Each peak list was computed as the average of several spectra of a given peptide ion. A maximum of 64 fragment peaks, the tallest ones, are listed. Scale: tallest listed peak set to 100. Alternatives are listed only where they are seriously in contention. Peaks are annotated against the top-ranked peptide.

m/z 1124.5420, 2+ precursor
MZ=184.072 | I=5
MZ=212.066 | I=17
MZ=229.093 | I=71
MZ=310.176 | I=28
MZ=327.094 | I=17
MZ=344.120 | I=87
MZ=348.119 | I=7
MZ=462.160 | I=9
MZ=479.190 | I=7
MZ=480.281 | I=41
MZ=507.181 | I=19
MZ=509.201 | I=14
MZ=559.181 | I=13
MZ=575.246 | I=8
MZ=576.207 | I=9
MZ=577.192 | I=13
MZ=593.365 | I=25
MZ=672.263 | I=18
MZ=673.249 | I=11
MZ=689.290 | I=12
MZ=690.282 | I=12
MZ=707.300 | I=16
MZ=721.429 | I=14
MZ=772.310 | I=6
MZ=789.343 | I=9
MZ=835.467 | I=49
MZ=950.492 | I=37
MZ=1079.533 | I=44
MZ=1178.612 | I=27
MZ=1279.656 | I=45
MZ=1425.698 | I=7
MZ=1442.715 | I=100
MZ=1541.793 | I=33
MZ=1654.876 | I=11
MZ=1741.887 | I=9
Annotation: 310.176 (y2), 480.281 (y4), 593.365 (y5), 721.429 (y6), 835.467 (y7), 950.492 (y8), 1079.533 (y9), 1178.612 (y10), 1279.656 (y11), 1442.715 (y12), 1541.793 (y13), 1654.876 (y14), 1741.887 (y15), 229.093 (b2), 344.120 (b3), 507.181 (b4), 707.300 (b6), 1425.698 (y12-17), 212.066 (b2-17), 327.094 (b3-17), 576.207 (b5-18), 577.192 (b5-17), 689.290 (b6-18), 789.343 (b7-17), 479.190 (a4)
Interpretation: NNDYSLVYTVEN(deam)NQLGLYK, probability 85%; NNDYSLVYTVENN(deam)QLGLYK, probability 15%
Intensity explained: 88%
From protein: Uncharacterized sulfatase YdeN (ydeN, P77318)
Taxon: Escherichia coli
Order not shown by the fragments: G16-L17, Y18-K19

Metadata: Species: Escherichia coli. Tandem mass spectra were obtained by HCD.